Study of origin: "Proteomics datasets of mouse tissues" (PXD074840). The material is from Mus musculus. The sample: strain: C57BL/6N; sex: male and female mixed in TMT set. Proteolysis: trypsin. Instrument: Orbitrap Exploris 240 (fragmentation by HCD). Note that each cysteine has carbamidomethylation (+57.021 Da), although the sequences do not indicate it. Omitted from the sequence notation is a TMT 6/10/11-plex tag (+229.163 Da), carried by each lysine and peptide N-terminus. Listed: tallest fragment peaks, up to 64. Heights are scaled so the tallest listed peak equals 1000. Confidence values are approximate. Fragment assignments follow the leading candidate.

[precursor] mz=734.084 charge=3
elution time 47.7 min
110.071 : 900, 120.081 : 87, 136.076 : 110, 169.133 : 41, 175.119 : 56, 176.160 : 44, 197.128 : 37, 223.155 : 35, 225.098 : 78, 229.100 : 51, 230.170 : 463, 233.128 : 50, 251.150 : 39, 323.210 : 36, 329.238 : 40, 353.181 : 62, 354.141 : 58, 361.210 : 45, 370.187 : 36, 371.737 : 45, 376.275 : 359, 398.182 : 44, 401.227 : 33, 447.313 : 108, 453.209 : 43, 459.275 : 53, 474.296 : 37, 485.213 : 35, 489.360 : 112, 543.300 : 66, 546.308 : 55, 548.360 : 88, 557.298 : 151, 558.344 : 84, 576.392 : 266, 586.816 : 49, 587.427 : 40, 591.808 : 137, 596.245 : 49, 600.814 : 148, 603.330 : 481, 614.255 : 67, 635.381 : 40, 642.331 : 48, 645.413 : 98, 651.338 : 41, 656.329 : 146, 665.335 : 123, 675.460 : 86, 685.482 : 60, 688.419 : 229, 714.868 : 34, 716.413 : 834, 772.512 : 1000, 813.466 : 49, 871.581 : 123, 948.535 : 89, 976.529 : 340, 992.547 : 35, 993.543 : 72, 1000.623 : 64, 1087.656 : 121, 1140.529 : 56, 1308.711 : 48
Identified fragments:
110.071 immonium H
136.076 immonium Y
169.133 internal-VP-CO
197.128 internal-VP
225.098 internal-HS
230.170 cleaved tag
354.141 internal-HSE
376.275 y1
398.182 internal-PYH
453.209 internal-HSEV
459.275 b3
485.213 internal-PYHS
489.360 y2
546.308 b4
557.298 b9^2
576.392 y3
591.808 b10-H2O^2
600.814 b10^2
603.330 b5
614.255 internal-PYHSE
656.329 b11-H2O^2
665.335 b11^2
675.460 y4
688.419 a6
714.868 b12^2
716.413 b6
772.512 y5
813.466 b7
871.581 y6
948.535 a8
976.529 b8
1000.623 y7
1087.656 y8
Putative IDs:
* SAASGIPYHSEVPVSLK (prob. 99%)
Modified residues: only the fixed ones | Chemical formula: C94[13C]8H164N22[15N]2O29 | Calculated mass: 2199.2305 Da | Explained intensity: 80% | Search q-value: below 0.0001 | Protein match: Spectrin beta chain, non-erythrocytic 1 (Sptbn1, Q62261) | Position in protein: 2241-2257 | Precursor neutral mass: 2199.230 Da | Residues the ladder does not order: S1-A3